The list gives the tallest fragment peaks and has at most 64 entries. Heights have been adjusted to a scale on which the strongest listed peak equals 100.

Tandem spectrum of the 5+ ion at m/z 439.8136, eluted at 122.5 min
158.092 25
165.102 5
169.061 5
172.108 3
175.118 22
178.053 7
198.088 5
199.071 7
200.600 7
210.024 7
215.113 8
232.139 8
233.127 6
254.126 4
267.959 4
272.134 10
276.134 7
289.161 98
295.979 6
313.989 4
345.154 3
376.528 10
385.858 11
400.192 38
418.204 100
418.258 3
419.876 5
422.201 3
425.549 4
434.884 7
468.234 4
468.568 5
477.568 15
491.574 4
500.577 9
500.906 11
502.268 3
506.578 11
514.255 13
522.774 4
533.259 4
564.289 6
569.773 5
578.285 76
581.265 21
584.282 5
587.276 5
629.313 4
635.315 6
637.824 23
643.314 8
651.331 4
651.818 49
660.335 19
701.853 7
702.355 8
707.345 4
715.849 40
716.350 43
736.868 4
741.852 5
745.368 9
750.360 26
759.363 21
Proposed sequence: VDRTDRHFQFQSPYEGGR (high)
Mods: none
Theoretical neutral mass: 2194.0304 Da
Precursor mass error: +0.5 ppm
Matched intensity: 73%
Protein: Oleosin 21.2 kDa (At5g40420, Q39165)
Location: 7-24
Taxon: Arabidopsis thaliana
Measured neutral mass: 2194.032 Da
Order not fixed by the main ion series: V1-D5, R6-F8
Explained peaks: y1 (175.12); y2 (232.14); y3 (289.16); y4 (418.20); y5 (581.27); b5 (587.28); b8 2+ (514.26); b9 2+ (578.29); b9 3+ (385.86); b10 2+ (651.82); b10 3+ (434.88); b11 2+ (715.85); b11 3+ (477.57); b12 2+ (759.36); b12 3+ (506.58); y1-NH3 (158.09); y2-NH3 (215.11); y3-NH3 (272.13); y4-H2O (400.19); y4-H2O 2+ (200.60); b9-NH3 2+ (569.77); b12-H2O 2+ (750.36); int(FQ) (276.13); b11 2+ M+1 (716.35)

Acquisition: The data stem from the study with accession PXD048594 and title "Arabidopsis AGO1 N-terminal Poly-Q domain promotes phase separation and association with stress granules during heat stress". Taxon: Arabidopsis thaliana. The enzyme used for digestion was trypsin. Tandem mass spectra were obtained on Q Exactive Plus.